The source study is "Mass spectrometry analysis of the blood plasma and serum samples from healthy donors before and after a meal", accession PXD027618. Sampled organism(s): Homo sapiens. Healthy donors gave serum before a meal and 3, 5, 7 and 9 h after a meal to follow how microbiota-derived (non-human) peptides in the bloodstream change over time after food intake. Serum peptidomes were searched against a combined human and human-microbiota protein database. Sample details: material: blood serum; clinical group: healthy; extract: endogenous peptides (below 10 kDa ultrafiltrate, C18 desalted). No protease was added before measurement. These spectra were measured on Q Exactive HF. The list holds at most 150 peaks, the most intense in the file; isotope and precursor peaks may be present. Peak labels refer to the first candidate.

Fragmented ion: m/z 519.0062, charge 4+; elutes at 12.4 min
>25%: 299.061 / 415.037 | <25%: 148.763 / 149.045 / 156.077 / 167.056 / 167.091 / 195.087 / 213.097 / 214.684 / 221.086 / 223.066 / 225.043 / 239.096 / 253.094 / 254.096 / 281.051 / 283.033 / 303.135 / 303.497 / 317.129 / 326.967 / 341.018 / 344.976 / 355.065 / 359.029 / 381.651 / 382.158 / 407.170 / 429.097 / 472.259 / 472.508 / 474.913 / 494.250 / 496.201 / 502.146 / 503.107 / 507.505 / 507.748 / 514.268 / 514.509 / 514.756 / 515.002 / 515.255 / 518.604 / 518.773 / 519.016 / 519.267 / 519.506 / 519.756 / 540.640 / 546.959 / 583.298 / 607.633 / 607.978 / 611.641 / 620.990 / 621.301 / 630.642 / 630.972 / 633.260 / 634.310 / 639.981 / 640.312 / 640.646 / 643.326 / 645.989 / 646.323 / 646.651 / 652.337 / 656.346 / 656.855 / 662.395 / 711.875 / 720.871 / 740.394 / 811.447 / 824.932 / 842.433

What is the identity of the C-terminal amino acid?
The residue is histidine (H).

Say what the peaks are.
y1 +H at 156.077; y2 +G at 213.097; y6 at 634.310; y12^2 at 720.871; y15^3 +WGH at 607.633; y16^3 +D at 645.989; b2 +HD at 253.094; b4 +WG at 496.201; b5 +H at 633.260; b5^2 at 317.129; b6^2 +E at 381.651; b16^3 at 639.981; y2-H2O at 195.087; y12-H2O^2 at 711.875; b10-NH3^2 at 643.326; precursor-H2O^4 at 514.509; precursor-NH3^4 at 514.756; b2+i at 254.096; b16^3+i at 640.312; b16^3+2i at 640.646; y16^3+i at 646.323

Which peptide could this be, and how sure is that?
HDWGHEKQRKHNLGHGH, 99%

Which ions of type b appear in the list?
b2, b4, b5, b6 and b16.

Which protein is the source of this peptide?
Kininogen-1 (KNG1, P01042), residues 429 to 445.